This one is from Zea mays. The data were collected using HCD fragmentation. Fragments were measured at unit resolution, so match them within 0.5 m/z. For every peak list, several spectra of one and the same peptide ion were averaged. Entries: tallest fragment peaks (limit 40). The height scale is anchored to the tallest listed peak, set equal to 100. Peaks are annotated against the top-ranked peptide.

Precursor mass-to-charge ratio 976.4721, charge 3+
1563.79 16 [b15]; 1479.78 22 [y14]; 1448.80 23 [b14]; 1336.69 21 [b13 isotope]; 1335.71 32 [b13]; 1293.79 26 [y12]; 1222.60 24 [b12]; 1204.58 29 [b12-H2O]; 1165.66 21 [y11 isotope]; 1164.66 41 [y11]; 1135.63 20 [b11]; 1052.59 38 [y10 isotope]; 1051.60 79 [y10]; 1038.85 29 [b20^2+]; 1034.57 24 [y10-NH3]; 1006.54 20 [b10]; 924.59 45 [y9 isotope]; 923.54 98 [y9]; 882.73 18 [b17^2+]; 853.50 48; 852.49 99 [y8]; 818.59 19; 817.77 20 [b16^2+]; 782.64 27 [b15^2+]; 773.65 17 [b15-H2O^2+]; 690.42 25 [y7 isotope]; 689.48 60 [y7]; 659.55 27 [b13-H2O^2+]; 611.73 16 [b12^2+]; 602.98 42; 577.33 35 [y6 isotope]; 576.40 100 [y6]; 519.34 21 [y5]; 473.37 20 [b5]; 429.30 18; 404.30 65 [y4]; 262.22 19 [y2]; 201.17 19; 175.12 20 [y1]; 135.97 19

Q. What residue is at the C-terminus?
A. Arginine [R].

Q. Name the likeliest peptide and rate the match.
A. AASSRPASYDESLLDAELQAYLGDAASR, 99%

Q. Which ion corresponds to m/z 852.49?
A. m/z: 852.49 | Ion: y8 | Description: the last 8 residues (YLGDAASR), charge 1+